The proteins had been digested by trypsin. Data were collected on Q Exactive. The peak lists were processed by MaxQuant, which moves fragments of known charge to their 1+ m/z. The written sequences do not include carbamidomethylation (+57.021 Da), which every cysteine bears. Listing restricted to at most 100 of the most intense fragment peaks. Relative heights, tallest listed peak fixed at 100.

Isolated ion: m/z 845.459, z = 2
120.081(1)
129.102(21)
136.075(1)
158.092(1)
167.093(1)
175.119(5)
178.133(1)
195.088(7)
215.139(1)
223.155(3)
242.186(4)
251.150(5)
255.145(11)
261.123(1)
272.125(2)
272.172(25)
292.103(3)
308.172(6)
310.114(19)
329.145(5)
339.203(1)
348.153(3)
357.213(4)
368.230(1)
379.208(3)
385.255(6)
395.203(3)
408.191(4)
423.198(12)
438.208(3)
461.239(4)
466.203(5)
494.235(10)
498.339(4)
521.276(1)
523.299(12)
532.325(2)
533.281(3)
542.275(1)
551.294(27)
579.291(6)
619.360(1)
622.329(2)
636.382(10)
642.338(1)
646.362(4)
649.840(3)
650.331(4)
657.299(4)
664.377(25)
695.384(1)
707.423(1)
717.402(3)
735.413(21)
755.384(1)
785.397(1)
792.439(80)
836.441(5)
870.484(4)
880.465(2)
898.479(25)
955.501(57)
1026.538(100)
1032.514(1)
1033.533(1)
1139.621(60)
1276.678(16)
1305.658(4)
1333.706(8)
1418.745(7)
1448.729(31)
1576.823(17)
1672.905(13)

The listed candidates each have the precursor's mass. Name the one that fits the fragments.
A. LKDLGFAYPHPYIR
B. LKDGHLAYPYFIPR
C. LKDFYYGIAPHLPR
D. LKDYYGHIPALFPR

The answer is B, LKDGHLAYPYFIPR.

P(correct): 99%
Labelled peaks: 120.081 = immonium F; 136.075 = immonium Y; 158.092 = y1-NH3; 167.093 = GH-CO internal; 175.119 = y1; 195.088 = GH internal; 223.155 = HL-CO internal; 242.186 = b2; 251.150 = HL internal; 255.145 = y2-NH3; 261.123 = YP internal; 272.172 = y2; 308.172 = GHL internal; 310.114 = DGH internal; 339.203 = b3-H2O; 357.213 = b3; 368.230 = y3-NH3; 379.208 = GHLA internal; 385.255 = y3; 408.191 = PYF internal; 423.198 = DGHL internal; 438.208 = KDGH internal; 521.276 = PYFI internal; 523.299 = a5; 532.325 = y4; 533.281 = b5-H2O; 551.294 = b5; 636.382 = a6; 646.362 = b6-H2O; 664.377 = b6; 695.384 = y5; 707.423 = a7; 717.402 = b7-H2O; 735.413 = b7; 792.439 = y6; 870.484 = a8; 880.465 = b8-H2O; 898.479 = b8; 955.501 = y7; 1026.538 = y8; 1139.621 = y9; 1276.678 = y10; 1305.658 = b11; 1333.706 = y11; 1418.745 = b12; 1448.729 = y12; 1576.823 = y13